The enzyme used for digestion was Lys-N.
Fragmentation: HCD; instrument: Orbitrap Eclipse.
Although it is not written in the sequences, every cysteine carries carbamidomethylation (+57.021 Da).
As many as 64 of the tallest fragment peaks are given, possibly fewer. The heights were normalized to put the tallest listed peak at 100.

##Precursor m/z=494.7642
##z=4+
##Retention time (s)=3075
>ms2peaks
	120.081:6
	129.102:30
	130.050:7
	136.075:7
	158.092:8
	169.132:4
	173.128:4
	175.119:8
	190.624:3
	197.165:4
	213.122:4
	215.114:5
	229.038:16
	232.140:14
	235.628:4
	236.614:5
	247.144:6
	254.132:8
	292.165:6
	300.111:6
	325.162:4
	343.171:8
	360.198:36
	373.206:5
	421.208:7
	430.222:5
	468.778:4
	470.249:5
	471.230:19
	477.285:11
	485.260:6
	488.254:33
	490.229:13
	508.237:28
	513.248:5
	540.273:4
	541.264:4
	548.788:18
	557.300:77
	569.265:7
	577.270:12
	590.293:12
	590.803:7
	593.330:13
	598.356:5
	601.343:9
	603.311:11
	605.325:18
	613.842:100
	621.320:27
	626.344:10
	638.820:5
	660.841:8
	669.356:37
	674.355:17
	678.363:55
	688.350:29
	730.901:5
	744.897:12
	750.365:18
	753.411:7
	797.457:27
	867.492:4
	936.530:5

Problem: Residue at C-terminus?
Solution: Arginine, i.e. R.

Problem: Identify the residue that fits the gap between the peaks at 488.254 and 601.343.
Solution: Observed 113.089, residue mass 113.084, matched to leucine or isoleucine (L/I).

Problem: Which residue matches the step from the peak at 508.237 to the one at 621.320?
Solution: For a gap of 113.083, the match is leucine or isoleucine (L/I), with residue mass 113.084.

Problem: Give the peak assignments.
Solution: {"175.119": "y1", "232.140": "y2", "360.198": "y3", "488.254": "y4", "601.343": "y5", "797.457": "y7", "477.285": "y8 2+", "557.300": "y9 2+", "613.842": "y10 2+", "678.363": "y11 2+", "292.165": "b2", "421.208": "b3", "508.237": "b4", "621.320": "b5", "750.365": "b6", "590.293": "b9 2+", "638.820": "b10 2+", "688.350": "b11 2+", "744.897": "b12 2+", "158.092": "y1-NH3", "215.114": "y2-NH3", "343.171": "y3-NH3", "470.249": "y4-H2O", "471.230": "y4-NH3", "936.530": "y8-NH3", "468.778": "y8-NH3 2+", "548.788": "y9-NH3 2+", "605.325": "y10-NH3 2+", "669.356": "y11-H2O 2+", "490.229": "b4-H2O", "603.311": "b5-H2O", "593.330": "a5", "430.222": "int. LCR", "136.075": "imm(Y)"}

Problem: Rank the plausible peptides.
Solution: KYESLELCRPVLQQGR
Assignment confidence: high, 99%
Alternative assignments: none close

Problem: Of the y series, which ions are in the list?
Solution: y1, y2, y3, y4, y5, y7, y8, y9, y10 and y11.